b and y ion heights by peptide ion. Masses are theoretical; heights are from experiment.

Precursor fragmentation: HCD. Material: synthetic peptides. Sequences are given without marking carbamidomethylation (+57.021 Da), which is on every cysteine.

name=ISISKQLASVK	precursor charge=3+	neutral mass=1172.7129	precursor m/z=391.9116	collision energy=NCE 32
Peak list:
• 147.113 → 61 (y1+)
• 201.123 → 57 (b2+)
• 246.181 → 18 (y2+)
• 333.213 → 29 (y3+)
• 387.248 → 20 (y7++)
• 404.250 → 38 (y4+)
• 430.764 → 55 (y8++)
• 487.306 → 12 (y9++)
• 514.311 → 10 (b10++)
• 517.334 → 44 (y5+)
• 530.822 → 38 (y10++)
• 645.393 → 65 (y6+)
• 657.393 → 9 (b6+)
• 773.488 → 24 (y7+)
• 860.520 → 100 (y8+)
END

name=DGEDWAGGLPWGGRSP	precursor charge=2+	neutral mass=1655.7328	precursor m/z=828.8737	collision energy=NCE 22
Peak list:
• 302.098 → 4 (b3+)
• 416.225 → 8 (y4+)
• 417.125 → 5 (b4+)
• 473.247 → 22 (y5+)
• 603.205 → 13 (b5+)
• 620.815 → 7 (y12++)
• 674.242 → 13 (b6+)
• 678.328 → 4 (y13++)
• 727.826 → 10 (b14++)
• 731.263 → 5 (b7+)
• 742.849 → 5 (y14++)
• 756.379 → 100 (y7+)
• 771.342 → 26 (b15++)
• 788.285 → 7 (b8+)
• 869.463 → 10 (y8+)
• 901.369 → 40 (b9+)
• 926.484 → 11 (y9+)
• 983.506 → 32 (y10+)
• 998.421 → 6 (b10+)
• 1054.543 → 24 (y11+)
END

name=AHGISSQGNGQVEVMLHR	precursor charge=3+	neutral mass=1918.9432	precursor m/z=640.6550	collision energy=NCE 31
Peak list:
• 175.119 → 33 (y1+)
• 209.103 → 58 (b2+)
• 266.125 → 25 (b3+)
• 278.655 → 4 (y4++)
• 312.178 → 21 (y2+)
• 328.189 → 5 (y5++)
• 341.169 → 3 (b7++)
• 369.680 → 3 (b8++)
• 379.209 → 17 (b4+)
• 392.710 → 5 (y6++)
• 425.262 → 26 (y3+)
• 426.702 → 4 (b9++)
• 442.245 → 7 (y7++)
• 455.212 → 25 (b10++)
• 466.241 → 11 (b5+)
• 519.242 → 7 (b11++)
• 534.785 → 5 (y9++)
• 553.273 → 7 (b6+)
• 556.302 → 48 (y4+)
• 568.776 → 3 (b12++)
• 620.317 → 5 (y11++)
• 633.297 → 5 (b13++)
• 655.371 → 52 (y5+)
• 681.331 → 19 (b7+)
• 684.346 → 3 (y12++)
• 727.862 → 10 (y13++)
• 738.353 → 13 (b8+)
• 771.378 → 4 (y14++)
• 784.413 → 100 (y6+)
• 852.396 → 10 (b9+)
• 856.431 → 7 (y16++)
• 883.482 → 66 (y7+)
• 909.417 → 12 (b10+)
• 1011.540 → 10 (y8+)
• 1037.476 → 23 (b11+)
• 1068.562 → 12 (y9+)
• 1182.605 → 3 (y10+)
• 1239.626 → 7 (y11+)
• 1265.587 → 3 (b13+)
END

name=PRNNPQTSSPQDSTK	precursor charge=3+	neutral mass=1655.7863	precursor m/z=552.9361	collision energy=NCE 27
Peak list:
• 147.113 → 3 (y1+)
• 241.627 → 4 (b4++)
• 248.160 → 3 (y2+)
• 254.161 → 3 (b2+)
• 289.643 → 1 (y5++)
• 290.154 → 18 (b5++)
• 335.193 → 10 (y3+)
• 338.169 → 44 (y6++)
• 354.183 → 98 (b6++)
• 368.204 → 3 (b3+)
• 381.685 → 11 (y7++)
• 404.707 → 49 (b7++)
• 425.201 → 2 (y8++)
• 448.223 → 15 (b8++)
• 450.219 → 7 (y4+)
• 475.725 → 6 (y9++)
• 482.247 → 81 (b4+)
• 491.739 → 12 (b9++)
• 539.754 → 1 (y10++)
• 540.265 → 1 (b10++)
• 578.278 → 5 (y5+)
• 588.281 → 34 (y11++)
• 604.294 → 1 (b11++)
• 645.302 → 1 (y12++)
• 661.808 → 3 (b12++)
• 675.331 → 100 (y6+)
• 705.324 → 1 (b13++)
• 707.358 → 23 (b6+)
• 755.848 → 1 (b14++)
• 762.363 → 45 (y7+)
• 780.374 → 2 (y14++)
• 808.406 → 6 (b7+)
• 849.395 → 71 (y8+)
• 895.438 → 3 (b8+)
• 950.443 → 82 (y9+)
• 982.470 → 5 (b9+)
• 1078.501 → 2 (y10+)
• 1079.523 → 1 (b10+)
• 1175.554 → 1 (y11+)
END

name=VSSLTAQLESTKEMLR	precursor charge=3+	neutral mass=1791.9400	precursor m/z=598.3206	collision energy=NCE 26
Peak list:
• 175.119 → 3 (y1+)
• 187.108 → 22 (b2+)
• 274.140 → 3 (b3+)
• 288.203 → 1 (y2+)
• 387.224 → 1 (b4+)
• 419.243 → 2 (y3+)
• 432.734 → 3 (y7++)
• 488.271 → 1 (b5+)
• 497.255 → 1 (y8++)
• 548.286 → 3 (y4+)
• 553.797 → 5 (y9++)
• 617.827 → 10 (y10++)
• 653.345 → 33 (y11++)
• 676.381 → 2 (y5+)
• 703.869 → 74 (y12++)
• 760.411 → 26 (y13++)
• 777.429 → 2 (y6+)
• 803.927 → 100 (y14++)
• 847.443 → 82 (y15++)
• 864.461 → 7 (y7+)
• 993.503 → 9 (y8+)
• 1106.587 → 6 (y9+)
• 1234.646 → 3 (y10+)
• 1305.683 → 1 (y11+)
• 1406.731 → 1 (y12+)
END

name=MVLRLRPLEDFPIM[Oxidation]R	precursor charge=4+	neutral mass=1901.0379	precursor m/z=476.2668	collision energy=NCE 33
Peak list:
• 175.119 → 6 (y1+)
• 231.116 → 1 (b2+)
• 266.649 → 12 (y4++)
• 322.154 → 7 (y2+)
• 385.247 → 1 (b6++)
• 435.238 → 9 (y3+)
• 532.291 → 13 (y4+)
• 554.837 → 5 (b9++)
• 557.984 → 1 (y13+++)
• 591.006 → 2 (y14+++)
• 612.350 → 100 (b10++)
• 685.884 → 16 (b11++)
END

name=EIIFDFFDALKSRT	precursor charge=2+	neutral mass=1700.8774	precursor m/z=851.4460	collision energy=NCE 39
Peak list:
• 243.134 → 100 (b2+)
• 276.167 → 6 (y2+)
• 356.218 → 11 (b3+)
• 363.199 → 20 (y3+)
• 395.725 → 2 (y7++)
• 469.259 → 4 (y8++)
• 491.294 → 18 (y4+)
• 542.793 → 4 (y9++)
• 600.306 → 4 (y10++)
• 604.378 → 13 (y5+)
• 618.313 → 1 (b5+)
• 673.841 → 4 (y11++)
• 675.415 → 76 (y6+)
• 730.383 → 1 (y12++)
• 790.442 → 29 (y7+)
• 937.510 → 27 (y8+)
• 1084.579 → 34 (y9+)
• 1199.605 → 31 (y10+)
• 1346.674 → 34 (y11+)
• 1459.758 → 10 (y12+)
END

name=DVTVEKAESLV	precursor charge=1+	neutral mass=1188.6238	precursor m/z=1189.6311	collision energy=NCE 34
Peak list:
• 215.103 → 27 (b2+)
• 231.170 → 1 (y2+)
• 316.150 → 100 (b3+)
• 415.219 → 45 (b4+)
• 447.245 → 1 (y4+)
• 544.261 → 40 (b5+)
• 646.377 → 39 (y6+)
• 672.356 → 11 (b6+)
• 743.393 → 81 (b7+)
• 775.420 → 19 (y7+)
• 872.436 → 47 (b8+)
• 874.488 → 3 (y8+)
• 959.468 → 15 (b9+)
• 975.536 → 3 (y9+)
• 1072.552 → 10 (b10+)
• 1074.604 → 2 (y10+)
END